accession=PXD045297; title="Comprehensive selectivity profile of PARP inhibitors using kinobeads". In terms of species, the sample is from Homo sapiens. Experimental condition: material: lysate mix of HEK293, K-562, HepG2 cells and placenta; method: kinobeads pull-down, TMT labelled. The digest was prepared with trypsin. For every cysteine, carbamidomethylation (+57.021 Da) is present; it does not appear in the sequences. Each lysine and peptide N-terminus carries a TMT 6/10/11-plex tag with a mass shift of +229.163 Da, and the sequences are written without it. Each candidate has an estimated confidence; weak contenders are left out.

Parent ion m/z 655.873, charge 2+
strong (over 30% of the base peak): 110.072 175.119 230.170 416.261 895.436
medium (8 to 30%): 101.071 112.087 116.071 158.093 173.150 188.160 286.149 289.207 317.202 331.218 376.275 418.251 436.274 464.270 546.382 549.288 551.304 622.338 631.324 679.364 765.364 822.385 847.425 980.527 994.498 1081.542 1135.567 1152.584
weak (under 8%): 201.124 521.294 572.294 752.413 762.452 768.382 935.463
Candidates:
* TSMSEGIK (very likely)
Modifications: only the fixed ones
Chemical formula: C50[13C]8H101N11[15N]2O18S
Matched intensity: 29%
Cleavages seen: 6 of 7
Neutral mass: 1309.731 Da
Residues the ladder does not order: S4-E5
Peak identities: 230.170 intact tag | 331.218 b1 | 376.275 y1 | 418.251 b2 | 521.294 a3 | 546.382 y3 | 549.288 b3 | 762.452 y5 | 765.364 b5 | 822.385 b6 | 935.463 b7 | 980.527 y7